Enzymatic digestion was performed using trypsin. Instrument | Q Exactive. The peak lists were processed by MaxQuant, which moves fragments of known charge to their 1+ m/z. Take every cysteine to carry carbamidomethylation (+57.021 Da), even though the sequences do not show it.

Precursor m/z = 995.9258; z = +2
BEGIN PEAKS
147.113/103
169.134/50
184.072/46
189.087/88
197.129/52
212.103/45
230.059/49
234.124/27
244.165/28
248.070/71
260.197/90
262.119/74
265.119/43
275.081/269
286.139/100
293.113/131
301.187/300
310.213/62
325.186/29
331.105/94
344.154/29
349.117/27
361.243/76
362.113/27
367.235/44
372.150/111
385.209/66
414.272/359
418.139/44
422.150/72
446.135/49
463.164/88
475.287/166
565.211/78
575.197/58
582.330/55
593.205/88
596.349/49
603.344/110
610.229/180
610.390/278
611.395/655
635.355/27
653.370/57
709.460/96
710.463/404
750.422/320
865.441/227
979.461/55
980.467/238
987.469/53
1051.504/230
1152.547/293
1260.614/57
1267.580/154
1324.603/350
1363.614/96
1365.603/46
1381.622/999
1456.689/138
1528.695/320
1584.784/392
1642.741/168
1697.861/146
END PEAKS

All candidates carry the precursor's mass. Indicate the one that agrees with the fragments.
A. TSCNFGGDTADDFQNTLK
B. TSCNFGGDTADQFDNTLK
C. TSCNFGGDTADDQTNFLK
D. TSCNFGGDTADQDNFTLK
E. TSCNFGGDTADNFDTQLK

A, i.e. TSCNFGGDTADDFQNTLK. In terms of matched b and y ions, the counts are 19 for A, 17 for B, 16 for C, 16 for D and 15 for E.

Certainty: high
Interpreted peaks: 147.113 (y1+); 189.087 (b2+); 230.059 (internal SC-H2O); 234.124 (internal NF-CO); 248.070 (internal SC); 260.197 (y2+); 262.119 (internal NF); 275.081 (internal CN); 331.105 (b3-H2O+); 344.154 (internal QNT); 349.117 (b3+); 361.243 (y3+); 362.113 (internal SCN); 422.150 (internal CNF); 446.135 (b4-NH3+); 463.164 (b4+); 475.287 (y4+); 593.205 (b5-NH3+); 603.344 (y5+); 610.229 (b5+); 750.422 (y6+); 865.441 (y7+); 980.467 (y8+); 1051.504 (y9+); 1152.547 (y10+); 1267.580 (y11+); 1324.603 (y12+); 1363.614 (y13-H2O+); 1381.622 (y13+); 1528.695 (y14+); 1642.741 (y15+)